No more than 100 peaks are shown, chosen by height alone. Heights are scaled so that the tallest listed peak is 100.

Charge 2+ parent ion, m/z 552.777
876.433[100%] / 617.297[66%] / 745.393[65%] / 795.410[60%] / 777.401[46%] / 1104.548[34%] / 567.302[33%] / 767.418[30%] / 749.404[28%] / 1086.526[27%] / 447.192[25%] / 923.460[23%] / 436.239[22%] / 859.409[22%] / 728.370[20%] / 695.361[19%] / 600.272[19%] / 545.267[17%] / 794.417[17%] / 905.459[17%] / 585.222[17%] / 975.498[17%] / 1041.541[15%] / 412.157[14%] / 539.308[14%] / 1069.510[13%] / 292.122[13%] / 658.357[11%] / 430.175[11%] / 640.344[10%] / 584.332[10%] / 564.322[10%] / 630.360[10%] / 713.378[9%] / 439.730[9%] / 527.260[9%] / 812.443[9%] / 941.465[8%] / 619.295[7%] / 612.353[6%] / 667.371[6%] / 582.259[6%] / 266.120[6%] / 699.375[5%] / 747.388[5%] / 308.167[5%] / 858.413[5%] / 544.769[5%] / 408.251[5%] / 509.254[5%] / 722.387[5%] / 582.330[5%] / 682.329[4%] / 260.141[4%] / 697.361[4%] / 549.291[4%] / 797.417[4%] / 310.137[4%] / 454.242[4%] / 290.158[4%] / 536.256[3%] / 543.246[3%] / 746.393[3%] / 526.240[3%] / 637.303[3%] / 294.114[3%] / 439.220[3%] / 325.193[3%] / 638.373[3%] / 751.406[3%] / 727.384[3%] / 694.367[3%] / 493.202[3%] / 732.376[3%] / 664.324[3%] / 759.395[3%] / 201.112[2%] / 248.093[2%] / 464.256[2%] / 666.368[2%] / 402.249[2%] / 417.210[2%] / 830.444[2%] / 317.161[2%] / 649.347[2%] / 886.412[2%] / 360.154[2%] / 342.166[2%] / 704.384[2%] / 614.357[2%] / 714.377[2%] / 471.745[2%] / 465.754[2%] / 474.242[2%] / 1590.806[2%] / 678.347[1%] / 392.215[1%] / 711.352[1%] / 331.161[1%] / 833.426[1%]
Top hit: EVMKGIHQY
Confidence in the match: 99%
PTMs: none
Formula: C49H77N13O14S
Matched intensity: 60%
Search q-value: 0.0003
From protein: 3-hydroxy-3-methylglutaryl-CoA lyase, cytoplasmic (HMGCLL1, Q8TB92)
Position in protein: 135-143
Species: Homo sapiens
Residues the ladder does not order: none
Fragment ions: 876.433 y7 | 617.297 y5 | 745.393 y6 | 795.410 b7 | 777.401 b7-H2O | 1104.548 p | 767.418 a7 | 447.192 y3 | 923.460 b8 | 859.409 y7-NH3 | 728.370 y6-NH3 | 600.272 y5-NH3 | 545.267 b5 | 905.459 b8-H2O | 975.498 y8 | 292.122 y2-H2O | 658.357 b6 | 430.175 y3-NH3 | 640.344 b6-H2O | 630.360 a6 | 527.260 b5-H2O | 266.120 int. HQ | 308.167 int. GIH | 260.141 int. MK | 310.137 y2 | 543.246 y4-NH3 | 746.393 y6 M+1 | 317.161 int. MKG | 360.154 b3

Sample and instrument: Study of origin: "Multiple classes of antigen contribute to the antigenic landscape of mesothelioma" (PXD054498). Sample organism: Homo sapiens. The samples were not digested with a protease. MS instrument: Bruker Daltonics timsTOF series.